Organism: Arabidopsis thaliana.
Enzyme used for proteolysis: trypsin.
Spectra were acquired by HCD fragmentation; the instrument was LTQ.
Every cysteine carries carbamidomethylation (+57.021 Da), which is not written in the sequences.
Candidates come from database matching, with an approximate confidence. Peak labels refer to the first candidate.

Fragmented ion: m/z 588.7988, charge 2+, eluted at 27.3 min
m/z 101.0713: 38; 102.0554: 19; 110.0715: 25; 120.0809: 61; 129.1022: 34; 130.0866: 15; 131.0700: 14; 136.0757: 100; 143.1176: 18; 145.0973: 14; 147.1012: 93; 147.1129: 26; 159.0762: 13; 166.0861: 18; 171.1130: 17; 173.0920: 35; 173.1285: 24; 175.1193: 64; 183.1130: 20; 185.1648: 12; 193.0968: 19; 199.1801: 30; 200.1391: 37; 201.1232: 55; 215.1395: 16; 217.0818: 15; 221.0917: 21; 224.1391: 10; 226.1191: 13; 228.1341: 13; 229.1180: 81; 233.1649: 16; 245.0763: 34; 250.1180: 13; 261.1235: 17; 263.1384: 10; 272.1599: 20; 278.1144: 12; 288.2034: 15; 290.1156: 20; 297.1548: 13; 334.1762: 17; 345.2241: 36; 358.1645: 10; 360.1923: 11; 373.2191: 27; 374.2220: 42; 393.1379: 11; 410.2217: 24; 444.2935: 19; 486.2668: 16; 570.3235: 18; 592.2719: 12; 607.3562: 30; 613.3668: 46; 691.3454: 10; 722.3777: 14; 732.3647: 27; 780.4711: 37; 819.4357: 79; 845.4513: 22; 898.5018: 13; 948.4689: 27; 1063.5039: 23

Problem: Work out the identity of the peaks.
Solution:
* 102.0554 = imm. E
* 136.0757 = imm. Y
* 175.1193 = y1
* 201.1232 = a2
* 229.1180 = b2
* 288.2034 = y2
* 345.2241 = y3
* 358.1645 = b3
* 410.2217 = y7 2+
* 444.2935 = y4
* 607.3562 = y5
* 722.3777 = y6
* 819.4357 = y7
* 1063.5039 = y9

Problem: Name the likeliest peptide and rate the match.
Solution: IDEPDYVGIR
Probability: 99%

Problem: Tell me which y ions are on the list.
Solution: y1, y2, y3, y4, y5, y6, y7 and y9.

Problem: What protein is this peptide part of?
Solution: Similarity to unknown protein (Q9LU52), residues 115 to 124 (other genes whose proteins hold it: 2).

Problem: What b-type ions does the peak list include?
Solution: b2 and b3.